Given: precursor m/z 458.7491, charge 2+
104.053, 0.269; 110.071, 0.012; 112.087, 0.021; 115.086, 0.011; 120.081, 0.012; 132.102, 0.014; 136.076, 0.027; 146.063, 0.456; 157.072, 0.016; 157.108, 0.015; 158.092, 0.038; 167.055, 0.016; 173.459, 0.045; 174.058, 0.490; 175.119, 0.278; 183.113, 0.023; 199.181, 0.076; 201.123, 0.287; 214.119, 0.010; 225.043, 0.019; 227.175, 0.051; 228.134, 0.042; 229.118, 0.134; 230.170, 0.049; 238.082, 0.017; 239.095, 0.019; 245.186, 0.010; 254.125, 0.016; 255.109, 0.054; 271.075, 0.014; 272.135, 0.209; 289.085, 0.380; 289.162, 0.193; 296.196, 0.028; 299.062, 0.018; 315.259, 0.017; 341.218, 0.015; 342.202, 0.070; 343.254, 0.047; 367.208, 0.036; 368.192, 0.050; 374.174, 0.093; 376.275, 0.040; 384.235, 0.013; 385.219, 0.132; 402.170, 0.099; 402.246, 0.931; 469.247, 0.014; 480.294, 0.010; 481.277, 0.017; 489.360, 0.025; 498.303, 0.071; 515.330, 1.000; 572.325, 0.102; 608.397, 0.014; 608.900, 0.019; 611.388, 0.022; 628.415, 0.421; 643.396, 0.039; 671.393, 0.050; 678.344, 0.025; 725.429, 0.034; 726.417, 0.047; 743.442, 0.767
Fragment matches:
175.119 → y(1) +R
289.162 → y(2) +N
402.246 → y(3) +L
515.330 → y(4) +I
628.415 → y(5) +L
743.442 → y(6) +D
174.058 → b(1) +(ac)-M
289.085 → b(2) +D
402.170 → b(3) +L
157.108 → y(1)-H2O
158.092 → y(1)-NH3
272.135 → y(2)-NH3
384.235 → y(3)-H2O
385.219 → y(3)-NH3
498.303 → y(4)-NH3
611.388 → y(5)-NH3
725.429 → y(6)-H2O
726.417 → y(6)-NH3
271.075 → b(2)-H2O
146.063 → a(1)
374.174 → a(3)
199.181 → int. LI-CO
201.123 → int. DL-CO
227.175 → int. LI
228.134 → int. LN
229.118 → int. DL
341.218 → int. ILN
342.202 → int. DLI
104.053 → Imm-M
112.087 → Imm-R-NH3
Sequences that fit:
- (ac)-MDLILNR, probability 99%
Mods: acetylation on the N-terminus
Elemental formula: C39H69N11O12S
Matched intensity: 88%
Bonds covered: 6 of 6
Precursor neutral mass: 915.484 Da

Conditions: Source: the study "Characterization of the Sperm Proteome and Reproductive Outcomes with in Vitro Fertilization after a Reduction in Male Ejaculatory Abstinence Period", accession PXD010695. The sample material stems from Homo sapiens. Sample conditions: material: sperm from semen; clinical group: normal. Digestion: trypsin. The spectra come from Orbitrap Fusion, and fragmentation was by HCD.